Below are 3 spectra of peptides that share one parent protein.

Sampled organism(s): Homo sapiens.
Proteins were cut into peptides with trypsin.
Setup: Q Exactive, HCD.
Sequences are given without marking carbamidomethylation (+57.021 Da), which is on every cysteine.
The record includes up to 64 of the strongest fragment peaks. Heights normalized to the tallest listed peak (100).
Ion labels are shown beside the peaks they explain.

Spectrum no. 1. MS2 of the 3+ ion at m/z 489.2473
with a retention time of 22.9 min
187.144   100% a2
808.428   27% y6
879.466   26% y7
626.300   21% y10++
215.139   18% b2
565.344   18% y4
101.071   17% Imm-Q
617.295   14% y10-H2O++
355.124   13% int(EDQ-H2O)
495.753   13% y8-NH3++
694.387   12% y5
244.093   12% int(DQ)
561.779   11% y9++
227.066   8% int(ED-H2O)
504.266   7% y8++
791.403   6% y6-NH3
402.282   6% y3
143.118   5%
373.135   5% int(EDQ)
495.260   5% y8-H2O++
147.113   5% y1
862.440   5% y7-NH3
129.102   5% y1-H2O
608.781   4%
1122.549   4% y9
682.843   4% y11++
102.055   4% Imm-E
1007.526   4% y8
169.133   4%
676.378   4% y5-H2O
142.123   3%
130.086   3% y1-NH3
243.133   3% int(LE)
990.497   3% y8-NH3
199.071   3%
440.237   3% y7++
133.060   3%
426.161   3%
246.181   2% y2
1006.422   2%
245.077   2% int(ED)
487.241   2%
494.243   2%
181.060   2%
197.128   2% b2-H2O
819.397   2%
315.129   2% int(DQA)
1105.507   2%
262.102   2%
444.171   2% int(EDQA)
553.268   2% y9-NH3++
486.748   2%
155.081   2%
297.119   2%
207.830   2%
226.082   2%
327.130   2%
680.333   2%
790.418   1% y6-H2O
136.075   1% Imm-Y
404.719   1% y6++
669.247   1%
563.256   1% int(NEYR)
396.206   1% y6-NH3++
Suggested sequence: TLEDQANEYRVK
ID confidence: 99%

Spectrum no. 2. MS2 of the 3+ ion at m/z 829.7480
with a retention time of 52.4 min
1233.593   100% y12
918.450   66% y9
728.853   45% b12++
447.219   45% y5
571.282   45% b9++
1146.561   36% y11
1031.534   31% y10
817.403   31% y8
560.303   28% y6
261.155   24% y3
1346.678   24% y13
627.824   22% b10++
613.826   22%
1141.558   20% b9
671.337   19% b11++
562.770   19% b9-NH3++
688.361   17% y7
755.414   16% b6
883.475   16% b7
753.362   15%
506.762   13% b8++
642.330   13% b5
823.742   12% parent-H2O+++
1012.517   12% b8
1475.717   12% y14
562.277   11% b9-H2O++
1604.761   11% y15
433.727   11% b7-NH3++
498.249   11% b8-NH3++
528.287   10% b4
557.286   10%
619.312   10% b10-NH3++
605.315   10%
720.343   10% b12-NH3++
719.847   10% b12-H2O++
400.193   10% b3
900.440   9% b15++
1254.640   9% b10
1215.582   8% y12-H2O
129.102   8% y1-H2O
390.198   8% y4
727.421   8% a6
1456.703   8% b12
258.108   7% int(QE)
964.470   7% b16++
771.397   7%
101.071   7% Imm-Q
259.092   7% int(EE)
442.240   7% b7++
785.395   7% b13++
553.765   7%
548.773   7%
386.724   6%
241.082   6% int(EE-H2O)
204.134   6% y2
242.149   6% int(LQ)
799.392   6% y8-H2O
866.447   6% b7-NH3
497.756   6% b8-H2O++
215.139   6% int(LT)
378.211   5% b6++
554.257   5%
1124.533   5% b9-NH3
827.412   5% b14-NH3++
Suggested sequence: RENKNLQEEISDLTEQLGEGGK
ID confidence: 99%

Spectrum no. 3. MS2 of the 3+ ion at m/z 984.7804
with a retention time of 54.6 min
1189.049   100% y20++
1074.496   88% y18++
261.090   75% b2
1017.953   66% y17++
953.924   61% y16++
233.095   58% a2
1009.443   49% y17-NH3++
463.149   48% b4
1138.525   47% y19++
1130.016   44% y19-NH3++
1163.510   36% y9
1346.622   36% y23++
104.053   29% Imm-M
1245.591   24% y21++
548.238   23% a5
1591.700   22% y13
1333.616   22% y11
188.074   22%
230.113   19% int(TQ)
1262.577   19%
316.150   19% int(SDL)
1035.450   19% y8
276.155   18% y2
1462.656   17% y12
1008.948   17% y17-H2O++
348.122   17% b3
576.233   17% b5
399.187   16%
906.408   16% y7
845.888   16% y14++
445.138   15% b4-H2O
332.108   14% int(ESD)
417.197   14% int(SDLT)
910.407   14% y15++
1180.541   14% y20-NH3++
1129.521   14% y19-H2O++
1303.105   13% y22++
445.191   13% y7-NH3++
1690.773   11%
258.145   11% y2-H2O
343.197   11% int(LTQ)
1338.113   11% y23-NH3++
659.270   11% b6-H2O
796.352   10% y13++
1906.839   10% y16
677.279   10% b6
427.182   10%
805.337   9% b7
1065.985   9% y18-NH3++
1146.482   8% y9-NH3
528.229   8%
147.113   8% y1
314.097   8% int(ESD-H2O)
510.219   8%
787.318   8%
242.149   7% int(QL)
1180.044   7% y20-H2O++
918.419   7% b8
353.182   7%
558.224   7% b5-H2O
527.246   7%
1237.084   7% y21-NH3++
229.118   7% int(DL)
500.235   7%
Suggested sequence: MESDLTQLQSEVEEAVQECRNAEEK
ID confidence: 99%

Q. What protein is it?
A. Myosin-6 (MYH6, P13533).